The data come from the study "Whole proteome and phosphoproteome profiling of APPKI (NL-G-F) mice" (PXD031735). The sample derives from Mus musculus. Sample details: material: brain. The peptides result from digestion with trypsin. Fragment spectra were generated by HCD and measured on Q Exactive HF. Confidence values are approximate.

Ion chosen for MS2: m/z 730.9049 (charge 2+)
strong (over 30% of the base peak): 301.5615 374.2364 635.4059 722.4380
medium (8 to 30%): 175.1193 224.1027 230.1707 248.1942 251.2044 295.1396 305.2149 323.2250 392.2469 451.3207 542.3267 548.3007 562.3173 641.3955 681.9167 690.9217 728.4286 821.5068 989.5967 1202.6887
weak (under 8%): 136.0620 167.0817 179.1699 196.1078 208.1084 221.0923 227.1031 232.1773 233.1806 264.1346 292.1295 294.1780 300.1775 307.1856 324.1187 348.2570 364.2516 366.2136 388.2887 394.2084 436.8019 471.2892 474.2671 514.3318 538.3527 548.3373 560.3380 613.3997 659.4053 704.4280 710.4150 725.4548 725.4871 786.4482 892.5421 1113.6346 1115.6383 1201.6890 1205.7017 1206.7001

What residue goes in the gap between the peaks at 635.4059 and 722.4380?
The interval measures 87.0321 and matches serine (S), residue mass 87.0320.

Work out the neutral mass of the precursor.
Neutral mass: 1459.795 Da; formula: (m/z − 1.00728) × 2.

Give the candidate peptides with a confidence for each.
* [TMTpro]-S[Phospho]PAVSPSK[TMTpro]	very high

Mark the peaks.
305.21 -> tag ion, 451.32 -> y1, 471.29 -> b2-H3PO4, 538.35 -> y2, 542.33 -> b3-H3PO4, 635.41 -> y3, 641.40 -> b4-H3PO4, 681.92 -> parent-H3PO4^2+, 704.43 -> y4-H2O, 722.44 -> y4, 728.43 -> b5-H3PO4, 821.51 -> y5, 892.54 -> y6, 989.60 -> y7

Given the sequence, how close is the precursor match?
Computed m/z 730.9039, giving +1.3 ppm error.

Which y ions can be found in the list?
y1, y2, y3, y4, y5, y6 and y7.